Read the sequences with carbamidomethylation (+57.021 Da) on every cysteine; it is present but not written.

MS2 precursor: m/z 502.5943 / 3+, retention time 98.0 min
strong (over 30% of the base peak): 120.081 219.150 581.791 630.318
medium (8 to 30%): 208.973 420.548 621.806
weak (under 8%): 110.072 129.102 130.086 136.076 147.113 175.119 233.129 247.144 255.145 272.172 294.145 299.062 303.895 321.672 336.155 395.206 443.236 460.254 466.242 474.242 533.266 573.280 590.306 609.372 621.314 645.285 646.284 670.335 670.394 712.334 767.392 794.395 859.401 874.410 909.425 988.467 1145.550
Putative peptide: FVPPRDGFFGNPR (prob. 0.99)
Monoisotopic mass: 1504.7575 Da
Error: +2.3 ppm
Intensity explained: 82%
Bond coverage: 9 of 12
Residues the ladder does not order: F1-V2, G7-F8, G10-N11
What each peak is: [(175.119, "y1"), (272.172, "y2"), (443.236, "y4"), (590.306, "y5"), (794.395, "y7"), (909.425, "y8"), (533.266, "y9++"), (581.791, "y10++"), (630.318, "y11++"), (420.548, "y11+++"), (247.144, "b2"), (255.145, "y2-NH3"), (573.280, "y5-NH3"), (1145.550, "y10-NH3"), (621.314, "y11-H2O++"), (621.806, "y11-NH3++"), (219.150, "a2"), (466.242, "PPRD internal"), (670.335, "PPRDGF internal"), (120.081, "immonium F")]

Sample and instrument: The analysed material came from Homo sapiens. Experimental condition: material: stimulated saliva; extract: LysC and trypsin digest; method: nano-LC C18 reversed phase, Q Exactive HF, top12 DDA HCD. Fragmentation type: HCD.